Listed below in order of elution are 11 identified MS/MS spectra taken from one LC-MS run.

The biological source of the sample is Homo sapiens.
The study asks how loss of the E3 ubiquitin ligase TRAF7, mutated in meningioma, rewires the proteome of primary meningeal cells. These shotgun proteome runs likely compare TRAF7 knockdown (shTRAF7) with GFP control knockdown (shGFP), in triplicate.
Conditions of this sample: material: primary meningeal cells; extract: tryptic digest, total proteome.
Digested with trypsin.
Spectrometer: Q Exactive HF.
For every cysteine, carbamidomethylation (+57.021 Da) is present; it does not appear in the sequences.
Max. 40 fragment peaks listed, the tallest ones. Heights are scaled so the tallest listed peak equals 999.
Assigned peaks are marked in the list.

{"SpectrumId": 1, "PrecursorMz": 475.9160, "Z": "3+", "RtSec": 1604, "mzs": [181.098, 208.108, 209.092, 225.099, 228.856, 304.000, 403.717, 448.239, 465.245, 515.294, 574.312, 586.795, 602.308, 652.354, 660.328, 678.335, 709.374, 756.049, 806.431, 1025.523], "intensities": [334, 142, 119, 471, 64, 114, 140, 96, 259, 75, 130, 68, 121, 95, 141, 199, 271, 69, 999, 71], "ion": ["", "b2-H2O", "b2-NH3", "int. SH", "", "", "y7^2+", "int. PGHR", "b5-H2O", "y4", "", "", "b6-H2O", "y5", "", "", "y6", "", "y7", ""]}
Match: QPAVSHPGHRPDK
Posterior probability: 90%
Also possible: -
PTMs: none
Share of listed intensity explained: 70%
Backbone bonds with an ion: 4 of 12
Order not shown by the fragments: Q1-H6, R10-K13

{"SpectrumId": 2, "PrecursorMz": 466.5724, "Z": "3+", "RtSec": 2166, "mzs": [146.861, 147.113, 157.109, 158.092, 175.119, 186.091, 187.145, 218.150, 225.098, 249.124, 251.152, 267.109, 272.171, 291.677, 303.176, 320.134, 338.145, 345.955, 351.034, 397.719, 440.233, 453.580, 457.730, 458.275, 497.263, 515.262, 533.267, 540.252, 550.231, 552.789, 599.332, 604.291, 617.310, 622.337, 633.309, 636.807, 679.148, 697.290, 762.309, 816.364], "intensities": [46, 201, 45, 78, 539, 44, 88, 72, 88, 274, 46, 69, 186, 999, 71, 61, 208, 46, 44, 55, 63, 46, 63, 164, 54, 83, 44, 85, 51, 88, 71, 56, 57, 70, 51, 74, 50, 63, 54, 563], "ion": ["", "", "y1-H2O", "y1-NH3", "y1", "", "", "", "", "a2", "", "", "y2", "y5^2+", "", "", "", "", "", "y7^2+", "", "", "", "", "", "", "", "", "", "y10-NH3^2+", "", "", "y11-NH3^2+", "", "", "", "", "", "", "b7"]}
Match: FEGNRPDGPRPR
Posterior probability: 90%
Also possible: -
PTMs: none
Share of listed intensity explained: 56%
Backbone bonds with an ion: 4 of 11
Order not shown by the fragments: F1-R5, P6-D7, G8-R10

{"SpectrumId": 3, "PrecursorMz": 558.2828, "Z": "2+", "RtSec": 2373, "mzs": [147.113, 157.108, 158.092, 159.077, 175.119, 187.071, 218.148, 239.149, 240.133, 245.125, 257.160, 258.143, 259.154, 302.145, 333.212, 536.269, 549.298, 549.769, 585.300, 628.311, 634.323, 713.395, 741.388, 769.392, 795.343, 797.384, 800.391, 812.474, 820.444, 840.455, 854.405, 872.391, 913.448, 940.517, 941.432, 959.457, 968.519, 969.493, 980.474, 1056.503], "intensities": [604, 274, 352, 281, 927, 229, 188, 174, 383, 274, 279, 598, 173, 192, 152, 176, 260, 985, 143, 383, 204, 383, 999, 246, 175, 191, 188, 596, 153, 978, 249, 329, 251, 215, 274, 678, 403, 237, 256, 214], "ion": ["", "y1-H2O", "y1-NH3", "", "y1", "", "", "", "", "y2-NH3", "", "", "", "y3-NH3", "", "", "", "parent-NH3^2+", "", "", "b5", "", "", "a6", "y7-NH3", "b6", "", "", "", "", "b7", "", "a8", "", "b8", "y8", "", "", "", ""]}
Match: RFQTTYGSR
Posterior probability: 99%
Also possible: -
PTMs: none
Share of listed intensity explained: 37%
Backbone bonds with an ion: 5 of 8
Order not shown by the fragments: F2-T5

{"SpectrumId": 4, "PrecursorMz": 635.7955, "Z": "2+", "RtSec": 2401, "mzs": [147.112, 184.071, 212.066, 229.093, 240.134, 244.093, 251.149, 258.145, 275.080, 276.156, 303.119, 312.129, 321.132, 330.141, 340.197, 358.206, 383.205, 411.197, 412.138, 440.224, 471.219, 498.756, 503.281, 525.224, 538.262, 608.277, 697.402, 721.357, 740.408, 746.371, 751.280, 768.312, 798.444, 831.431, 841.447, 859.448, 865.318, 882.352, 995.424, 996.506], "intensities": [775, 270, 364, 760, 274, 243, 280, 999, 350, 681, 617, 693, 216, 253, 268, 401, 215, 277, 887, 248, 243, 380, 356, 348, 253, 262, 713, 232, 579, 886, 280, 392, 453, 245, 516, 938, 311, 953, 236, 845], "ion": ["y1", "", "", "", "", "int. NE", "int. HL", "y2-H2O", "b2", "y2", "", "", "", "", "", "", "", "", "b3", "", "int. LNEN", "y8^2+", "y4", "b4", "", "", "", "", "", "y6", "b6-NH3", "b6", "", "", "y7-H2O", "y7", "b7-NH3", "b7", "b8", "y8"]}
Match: NCHLNENIEK
Posterior probability: 99%
Also possible: -
PTMs: only the fixed ones
Share of listed intensity explained: 59%
Backbone bonds with an ion: 7 of 9
Order not shown by the fragments: N1-C2, N5-E6

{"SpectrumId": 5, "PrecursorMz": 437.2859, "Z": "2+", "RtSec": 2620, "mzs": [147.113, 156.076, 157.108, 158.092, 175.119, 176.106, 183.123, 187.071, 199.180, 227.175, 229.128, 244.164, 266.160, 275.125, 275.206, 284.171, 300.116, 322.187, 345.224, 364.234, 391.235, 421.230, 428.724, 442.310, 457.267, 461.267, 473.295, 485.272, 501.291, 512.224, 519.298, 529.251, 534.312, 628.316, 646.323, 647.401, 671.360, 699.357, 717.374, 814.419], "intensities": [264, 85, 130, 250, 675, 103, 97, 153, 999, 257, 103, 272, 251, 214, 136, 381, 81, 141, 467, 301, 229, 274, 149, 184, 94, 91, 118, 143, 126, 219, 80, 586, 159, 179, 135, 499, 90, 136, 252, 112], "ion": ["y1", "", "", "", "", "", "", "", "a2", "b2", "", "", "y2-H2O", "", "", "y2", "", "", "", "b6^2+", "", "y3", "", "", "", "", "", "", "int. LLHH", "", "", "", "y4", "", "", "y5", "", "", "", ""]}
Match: LILLHHK
Posterior probability: 99%
Also possible: -
PTMs: none
Share of listed intensity explained: 38%
Backbone bonds with an ion: 5 of 6
Order not shown by the fragments: none

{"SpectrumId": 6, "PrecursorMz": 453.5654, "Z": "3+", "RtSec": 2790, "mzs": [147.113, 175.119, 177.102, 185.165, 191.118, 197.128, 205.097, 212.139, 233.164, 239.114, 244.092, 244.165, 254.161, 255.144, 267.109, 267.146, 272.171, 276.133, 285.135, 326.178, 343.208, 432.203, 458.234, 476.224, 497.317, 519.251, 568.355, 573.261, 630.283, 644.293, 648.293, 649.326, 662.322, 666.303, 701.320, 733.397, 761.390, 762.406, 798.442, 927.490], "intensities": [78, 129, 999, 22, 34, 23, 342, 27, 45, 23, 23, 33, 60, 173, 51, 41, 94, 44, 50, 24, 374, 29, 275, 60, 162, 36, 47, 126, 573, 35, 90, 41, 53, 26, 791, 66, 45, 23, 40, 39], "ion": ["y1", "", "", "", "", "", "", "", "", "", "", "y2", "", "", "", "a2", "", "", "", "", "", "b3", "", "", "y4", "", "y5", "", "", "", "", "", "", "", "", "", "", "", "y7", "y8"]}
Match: FFHETEAPRPK
Posterior probability: 90%
Also possible: -
PTMs: none
Share of listed intensity explained: 9%
Backbone bonds with an ion: 6 of 10
Order not shown by the fragments: F1-H3, T5-E6, P8-R9

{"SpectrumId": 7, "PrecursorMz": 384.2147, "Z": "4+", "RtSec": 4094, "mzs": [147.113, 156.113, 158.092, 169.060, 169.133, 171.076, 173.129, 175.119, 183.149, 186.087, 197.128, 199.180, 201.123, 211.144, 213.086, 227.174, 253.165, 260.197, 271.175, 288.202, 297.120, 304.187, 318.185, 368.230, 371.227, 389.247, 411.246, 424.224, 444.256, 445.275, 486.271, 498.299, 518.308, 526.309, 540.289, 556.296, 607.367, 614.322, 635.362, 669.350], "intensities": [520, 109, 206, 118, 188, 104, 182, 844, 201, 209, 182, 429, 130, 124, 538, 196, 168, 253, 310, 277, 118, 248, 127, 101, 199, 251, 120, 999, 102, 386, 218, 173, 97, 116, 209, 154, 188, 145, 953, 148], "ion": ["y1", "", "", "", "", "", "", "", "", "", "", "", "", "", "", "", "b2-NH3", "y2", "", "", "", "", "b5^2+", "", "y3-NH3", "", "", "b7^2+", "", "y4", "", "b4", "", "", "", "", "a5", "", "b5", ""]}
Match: LRDLHPDLEGQLK
Posterior probability: 99%
Also possible: -
PTMs: none
Share of listed intensity explained: 38%
Backbone bonds with an ion: 6 of 12
Order not shown by the fragments: L1-L4, P6-D7, L8-E9, G10-Q11

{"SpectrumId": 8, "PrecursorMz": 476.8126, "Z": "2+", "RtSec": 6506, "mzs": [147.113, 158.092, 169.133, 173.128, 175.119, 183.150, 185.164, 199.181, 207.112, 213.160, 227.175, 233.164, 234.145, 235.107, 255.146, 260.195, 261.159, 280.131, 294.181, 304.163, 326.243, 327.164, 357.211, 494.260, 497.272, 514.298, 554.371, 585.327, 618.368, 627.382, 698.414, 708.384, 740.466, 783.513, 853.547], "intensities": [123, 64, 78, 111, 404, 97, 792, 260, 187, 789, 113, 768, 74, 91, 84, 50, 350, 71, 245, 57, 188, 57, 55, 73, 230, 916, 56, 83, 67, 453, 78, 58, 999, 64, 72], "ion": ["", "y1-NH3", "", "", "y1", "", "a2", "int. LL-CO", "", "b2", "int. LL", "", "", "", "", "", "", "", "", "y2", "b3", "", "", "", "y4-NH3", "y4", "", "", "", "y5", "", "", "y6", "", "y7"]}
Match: VLLLPLER
Posterior probability: 99%
Also possible: -
PTMs: none
Share of listed intensity explained: 65%
Backbone bonds with an ion: 6 of 7
Order not shown by the fragments: P5-L6

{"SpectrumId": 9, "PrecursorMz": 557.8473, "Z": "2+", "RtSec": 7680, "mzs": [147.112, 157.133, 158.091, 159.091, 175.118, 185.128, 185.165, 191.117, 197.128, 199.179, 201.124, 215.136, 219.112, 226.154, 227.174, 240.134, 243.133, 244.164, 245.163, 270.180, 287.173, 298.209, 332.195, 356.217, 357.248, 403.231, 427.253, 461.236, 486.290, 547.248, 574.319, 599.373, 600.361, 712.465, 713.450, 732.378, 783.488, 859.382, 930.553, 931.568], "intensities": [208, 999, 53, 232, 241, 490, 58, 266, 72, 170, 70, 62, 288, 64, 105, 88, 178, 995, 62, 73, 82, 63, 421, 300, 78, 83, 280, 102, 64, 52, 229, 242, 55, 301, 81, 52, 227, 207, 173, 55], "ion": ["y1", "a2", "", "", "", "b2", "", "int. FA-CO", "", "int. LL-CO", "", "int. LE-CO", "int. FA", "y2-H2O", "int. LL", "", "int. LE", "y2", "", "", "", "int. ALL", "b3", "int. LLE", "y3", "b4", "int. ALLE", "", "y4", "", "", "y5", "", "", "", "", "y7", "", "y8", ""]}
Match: ALFALLEIPK
Posterior probability: 99%
Also possible: -
PTMs: none
Share of listed intensity explained: 73%
Backbone bonds with an ion: 8 of 9
Order not shown by the fragments: A1-L2

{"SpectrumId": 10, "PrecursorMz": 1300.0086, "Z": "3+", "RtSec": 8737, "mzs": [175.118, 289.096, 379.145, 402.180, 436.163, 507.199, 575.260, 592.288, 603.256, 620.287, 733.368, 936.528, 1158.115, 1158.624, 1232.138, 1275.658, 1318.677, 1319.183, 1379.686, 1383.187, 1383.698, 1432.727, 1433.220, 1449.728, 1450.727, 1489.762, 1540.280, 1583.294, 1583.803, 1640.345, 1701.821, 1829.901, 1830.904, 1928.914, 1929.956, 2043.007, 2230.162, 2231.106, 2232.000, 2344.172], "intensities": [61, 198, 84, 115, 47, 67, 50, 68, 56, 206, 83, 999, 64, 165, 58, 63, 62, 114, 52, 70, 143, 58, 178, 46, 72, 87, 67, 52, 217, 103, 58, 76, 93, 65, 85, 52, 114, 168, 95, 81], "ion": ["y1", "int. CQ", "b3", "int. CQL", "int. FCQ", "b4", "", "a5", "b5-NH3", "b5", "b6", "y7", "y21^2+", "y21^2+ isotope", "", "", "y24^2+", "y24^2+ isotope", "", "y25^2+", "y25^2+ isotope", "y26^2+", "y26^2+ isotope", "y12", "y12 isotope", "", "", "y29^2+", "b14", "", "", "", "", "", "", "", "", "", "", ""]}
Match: AFCQLISTLVESSFPSNLGAGLRPPGFDPYLQFLR
Posterior probability: 90%
Also possible: -
PTMs: only the fixed ones
Share of listed intensity explained: 70%
Backbone bonds with an ion: 11 of 34
Order not shown by the fragments: A1-C3, S7-L9, S12-F14, P15-R23, P24-D28, P29-L34

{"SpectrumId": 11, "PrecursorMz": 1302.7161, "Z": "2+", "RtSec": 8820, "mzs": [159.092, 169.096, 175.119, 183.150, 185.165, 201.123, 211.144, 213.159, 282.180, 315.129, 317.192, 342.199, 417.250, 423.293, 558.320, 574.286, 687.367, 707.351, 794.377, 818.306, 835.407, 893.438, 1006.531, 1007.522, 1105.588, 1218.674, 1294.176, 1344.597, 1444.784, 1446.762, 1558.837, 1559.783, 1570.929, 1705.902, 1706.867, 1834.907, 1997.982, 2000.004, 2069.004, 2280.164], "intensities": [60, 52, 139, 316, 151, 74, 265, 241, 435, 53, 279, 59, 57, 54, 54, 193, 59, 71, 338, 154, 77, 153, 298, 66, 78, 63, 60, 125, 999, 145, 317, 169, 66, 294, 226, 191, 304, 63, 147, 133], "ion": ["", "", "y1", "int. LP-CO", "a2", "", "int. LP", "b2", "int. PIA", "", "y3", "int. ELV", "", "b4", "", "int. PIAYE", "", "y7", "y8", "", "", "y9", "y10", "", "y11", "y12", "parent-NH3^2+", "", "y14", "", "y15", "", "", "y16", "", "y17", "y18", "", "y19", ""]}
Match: LVLPIAYEFNPELVLVSAGFDAAR
Posterior probability: 90%
Also possible: -
PTMs: none
Share of listed intensity explained: 77%
Backbone bonds with an ion: 16 of 23
Order not shown by the fragments: L1-V2, L3-P4, P11-E12, A18-D21